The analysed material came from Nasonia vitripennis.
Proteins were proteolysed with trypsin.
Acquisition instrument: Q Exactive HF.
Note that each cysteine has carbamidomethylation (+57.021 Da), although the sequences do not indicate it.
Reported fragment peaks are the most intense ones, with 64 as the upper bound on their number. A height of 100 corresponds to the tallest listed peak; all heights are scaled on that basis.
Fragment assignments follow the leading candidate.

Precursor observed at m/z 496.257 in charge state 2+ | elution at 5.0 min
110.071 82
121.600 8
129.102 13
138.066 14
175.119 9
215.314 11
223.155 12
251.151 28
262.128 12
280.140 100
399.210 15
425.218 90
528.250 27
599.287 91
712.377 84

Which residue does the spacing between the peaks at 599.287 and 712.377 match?
The step is 113.090; leucine or isoleucine (L/I) has residue mass 113.084 and matches it.

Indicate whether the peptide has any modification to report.
No, there is none to report.

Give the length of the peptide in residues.
Residue count: 9.

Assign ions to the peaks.
y1 +R (175.119), y3 +HS (399.210), y4 +E (528.250), y5 +A (599.287), y6 +L (712.377), y7++ +H (425.218), b3 +AAH (280.140), b3-H2O (262.128), internal-HL-CO (223.155), internal-HL (251.151), immonium H (110.071)

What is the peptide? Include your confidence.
{"AAHLAEHSR": 0.99}

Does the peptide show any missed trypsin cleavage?
No.